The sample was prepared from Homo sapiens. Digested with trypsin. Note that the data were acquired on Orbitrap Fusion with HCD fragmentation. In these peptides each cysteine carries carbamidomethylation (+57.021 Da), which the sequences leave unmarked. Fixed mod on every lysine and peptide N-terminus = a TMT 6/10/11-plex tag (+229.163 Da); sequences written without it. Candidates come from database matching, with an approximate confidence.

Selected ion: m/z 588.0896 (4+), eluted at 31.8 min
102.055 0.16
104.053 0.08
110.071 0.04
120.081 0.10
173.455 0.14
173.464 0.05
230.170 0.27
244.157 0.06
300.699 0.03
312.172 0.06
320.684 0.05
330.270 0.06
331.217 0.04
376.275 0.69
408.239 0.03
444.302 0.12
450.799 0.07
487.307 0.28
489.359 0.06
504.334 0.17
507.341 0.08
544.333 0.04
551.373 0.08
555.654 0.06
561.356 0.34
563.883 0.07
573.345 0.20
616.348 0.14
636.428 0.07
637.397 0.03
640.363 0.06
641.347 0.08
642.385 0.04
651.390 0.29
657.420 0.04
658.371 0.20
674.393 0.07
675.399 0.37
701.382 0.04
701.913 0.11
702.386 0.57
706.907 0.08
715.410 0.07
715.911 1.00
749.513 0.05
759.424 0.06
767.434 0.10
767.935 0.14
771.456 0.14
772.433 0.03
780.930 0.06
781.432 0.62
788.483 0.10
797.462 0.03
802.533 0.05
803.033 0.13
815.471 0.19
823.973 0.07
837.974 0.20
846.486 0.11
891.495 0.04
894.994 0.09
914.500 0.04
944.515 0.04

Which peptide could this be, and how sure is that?
TIEELEKEMLNGQK - confident

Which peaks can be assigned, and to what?
376.275 (y1); 504.334 (y2); 561.356 (y3); 675.399 (y4); 788.483 (y5); 767.935 (y9^2+); 331.217 (b1); 444.302 (b2); 573.345 (b3); 702.386 (b4); 815.471 (b5); 944.515 (b6); 651.390 (b7^2+); 715.911 (b8^2+); 781.432 (b9^2+); 837.974 (b10^2+); 894.994 (b11^2+); 487.307 (y2-17); 244.157 (y2-17^2+); 544.333 (y3-17); 658.371 (y4-17); 771.456 (y5-17); 759.424 (y9-17^2+); 797.462 (b5-18); 642.385 (b7-18^2+); 706.907 (b8-18^2+); 772.433 (b9-18^2+); 914.500 (b12-18^2+); 674.393 (a4); 616.348 (int EKE); 102.055 (immonium E); 104.053 (immonium M); 230.170 (tag ion)

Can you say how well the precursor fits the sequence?
A theoretical m/z of 588.0880 puts the error at +2.7 ppm.

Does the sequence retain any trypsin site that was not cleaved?
Missed cleavage count: 1; located after K7.

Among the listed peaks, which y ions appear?
y1, y2, y3, y4, y5 and y9.

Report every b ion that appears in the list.
b1, b2, b3, b4, b5, b6, b7, b8, b9, b10 and b11.